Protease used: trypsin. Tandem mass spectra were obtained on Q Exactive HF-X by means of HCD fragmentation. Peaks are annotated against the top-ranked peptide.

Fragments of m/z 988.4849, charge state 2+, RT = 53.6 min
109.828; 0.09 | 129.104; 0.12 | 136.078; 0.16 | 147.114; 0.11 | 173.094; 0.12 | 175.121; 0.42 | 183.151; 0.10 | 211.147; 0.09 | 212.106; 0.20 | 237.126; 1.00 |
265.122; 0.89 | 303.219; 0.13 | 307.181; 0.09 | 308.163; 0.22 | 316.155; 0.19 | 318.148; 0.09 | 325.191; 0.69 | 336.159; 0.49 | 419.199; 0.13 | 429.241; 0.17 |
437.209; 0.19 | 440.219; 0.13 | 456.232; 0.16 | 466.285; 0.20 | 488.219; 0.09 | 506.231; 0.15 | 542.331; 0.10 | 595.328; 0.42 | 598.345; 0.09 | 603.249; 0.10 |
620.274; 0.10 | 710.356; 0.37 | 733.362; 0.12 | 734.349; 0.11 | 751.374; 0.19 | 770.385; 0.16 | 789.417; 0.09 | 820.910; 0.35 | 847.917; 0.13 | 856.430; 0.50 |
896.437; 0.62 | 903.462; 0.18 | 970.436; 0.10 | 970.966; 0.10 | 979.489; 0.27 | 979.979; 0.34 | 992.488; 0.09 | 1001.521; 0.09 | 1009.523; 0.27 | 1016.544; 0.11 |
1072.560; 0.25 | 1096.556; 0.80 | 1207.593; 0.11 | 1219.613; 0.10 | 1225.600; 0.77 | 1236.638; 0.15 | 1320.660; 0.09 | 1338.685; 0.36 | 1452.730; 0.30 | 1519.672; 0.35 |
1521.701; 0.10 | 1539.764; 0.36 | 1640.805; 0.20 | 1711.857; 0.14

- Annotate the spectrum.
  * 175.121 = y1
* 303.219 = y2
* 466.285 = y3
* 595.328 = y4
* 710.356 = y5
* 896.437 = y6
* 1009.523 = y7
* 1096.556 = y8
* 1225.600 = y9
* 1338.685 = y10
* 1452.730 = y11
* 1539.764 = y12
* 770.385 = y12^2+
* 1640.805 = y13
* 820.910 = y13^2+
* 1711.857 = y14
* 856.430 = y14^2+
* 265.122 = b2
* 336.159 = b3
* 437.209 = b4
* 751.374 = b7
* 992.488 = y7-NH3
* 1207.593 = y9-H2O
* 847.917 = y14-NH3^2+
* 318.148 = b3-H2O
* 419.199 = b4-H2O
* 506.231 = b5-H2O
* 620.274 = b6-H2O
* 733.362 = b7-H2O
* 734.349 = b7-NH3
* 237.126 = a2
* 308.163 = a3
* 979.489 = precursor-H2O^2+
* 979.979 = precursor-NH3^2+
* 173.094 = AT internal
* 136.078 = imm Y

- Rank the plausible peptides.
  TYATSNLESLWDEYKR, probability 99%